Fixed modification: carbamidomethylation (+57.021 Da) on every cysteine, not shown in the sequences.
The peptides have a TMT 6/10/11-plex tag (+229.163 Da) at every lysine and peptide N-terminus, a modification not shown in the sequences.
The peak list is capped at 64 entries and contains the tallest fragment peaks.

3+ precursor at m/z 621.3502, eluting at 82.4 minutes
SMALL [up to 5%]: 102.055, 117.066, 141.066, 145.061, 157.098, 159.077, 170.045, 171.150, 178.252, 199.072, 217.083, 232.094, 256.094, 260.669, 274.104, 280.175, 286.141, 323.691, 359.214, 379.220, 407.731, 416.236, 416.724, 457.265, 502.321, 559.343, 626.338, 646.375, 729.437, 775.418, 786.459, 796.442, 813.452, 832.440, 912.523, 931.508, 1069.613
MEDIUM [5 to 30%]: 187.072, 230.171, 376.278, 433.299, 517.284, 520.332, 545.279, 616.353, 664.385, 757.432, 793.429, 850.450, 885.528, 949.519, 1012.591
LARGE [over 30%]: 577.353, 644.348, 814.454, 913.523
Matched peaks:
102.06: imm(E)
117.07: internal SG-CO
145.06: internal SG
157.10: internal GV
159.08: internal GE-CO
187.07: internal GE
199.07: internal ES-H2O
217.08: internal ES
230.17: cleaved tag
232.09: internal SGS
256.09: internal GES-H2O
260.67: y3++
274.10: internal GES
280.18: y4-H2O++
286.14: internal GEV
323.69: y5-H2O++
359.21: b1+
376.28: y1+
416.24: b2+
416.72: y7-H2O++
433.30: y2+
502.32: y3-H2O+
517.28: a3+
520.33: y3+
545.28: b3+
559.34: y4-H2O+
577.35: y4+
616.35: a4+
626.34: b4-H2O+
644.35: b4+
646.38: y5-H2O+
664.39: y5+
729.44: a5+
757.43: b5+
775.42: y6-H2O+
786.46: a6+
793.43: y6+
796.44: b6-H2O+
814.45: b6+
832.44: y7-H2O+
850.45: y7+
885.53: a7+
913.52: b7+
931.51: y8-H2O+
949.52: y8+
1012.59: b8+
1069.61: b9+
First choice: EGEVLGVVGESGSGK, probability 99%
Mods: only the fixed ones | Share of listed intensity explained: 96% | Cleavages seen: 14 of 14 | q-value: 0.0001 | Observed mass: 1861.029 Da | Order not fixed by the main ion series: none

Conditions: Biological source: Desulfitobacterium hafniense DCB-2. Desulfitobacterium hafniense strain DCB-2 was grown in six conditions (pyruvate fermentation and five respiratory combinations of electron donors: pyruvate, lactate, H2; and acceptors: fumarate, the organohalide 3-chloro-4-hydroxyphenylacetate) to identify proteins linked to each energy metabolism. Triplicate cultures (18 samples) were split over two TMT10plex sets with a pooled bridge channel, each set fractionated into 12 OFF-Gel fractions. Recorded for this sample: strain: DCB-2; material: cells; extract: OFF-Gel peptide fraction; fraction: 01. Proteolysis: trypsin. Note that the data were acquired on Orbitrap Fusion Lumos with HCD fragmentation.